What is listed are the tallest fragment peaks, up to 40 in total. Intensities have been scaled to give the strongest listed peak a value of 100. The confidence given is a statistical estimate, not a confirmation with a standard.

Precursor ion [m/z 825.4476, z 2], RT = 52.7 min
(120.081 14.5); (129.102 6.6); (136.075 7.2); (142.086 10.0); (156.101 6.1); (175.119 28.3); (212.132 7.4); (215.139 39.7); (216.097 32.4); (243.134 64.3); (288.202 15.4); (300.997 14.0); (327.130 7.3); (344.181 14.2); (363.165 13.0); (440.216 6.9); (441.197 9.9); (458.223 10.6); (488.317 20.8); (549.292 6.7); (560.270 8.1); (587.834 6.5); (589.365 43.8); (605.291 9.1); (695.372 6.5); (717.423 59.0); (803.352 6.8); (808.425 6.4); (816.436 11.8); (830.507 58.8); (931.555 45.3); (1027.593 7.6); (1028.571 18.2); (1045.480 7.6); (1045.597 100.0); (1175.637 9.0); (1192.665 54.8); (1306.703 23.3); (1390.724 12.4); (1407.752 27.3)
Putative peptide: LETNFNTLQTK[Lactyl]LR
Match probability: 90%
Alternatives: none found
Mods: lactylation on K11; Molecular formula: C72H120N20O24; Calculated mass: 1648.8784 Da; Share of listed intensity explained: 90%; Measured neutral mass: 1648.881 Da; Order taken from the database: L1-E2
Peak identities: 1045.597 y8 | 243.134 b2 | 717.423 y5 | 830.507 y6 | 1192.665 y9 | 931.555 y7 | 589.365 y4 | 215.139 a2 | 216.097 int. TN | 175.119 y1 | 1407.752 y11 | 1306.703 y10 | 488.317 y3 | 1028.571 y8-NH3 | 288.202 y2 | 120.081 imm(F) | 344.181 b3 | 363.165 int. TNF | 1390.724 y11-NH3 | 816.436 p-H2O 2+ | 458.223 b4 | 441.197 b4-NH3 | 605.291 b5 | 1175.637 y9-NH3 | 1027.593 y8-H2O | 440.216 b4-H2O | 803.352 b7-NH3 | 695.372 y11-H2O 2+ | 587.834 y9-H2O 2+

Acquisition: Taxon: Frankliniella sp. BIOUG14947-G11. Recorded for this sample: material: whole insect; extract: anti-lactyllysine immunoaffinity enrichment. Digest: trypsin. The peptide ions were fragmented by HCD; the mass spectrometer was Q Exactive HF.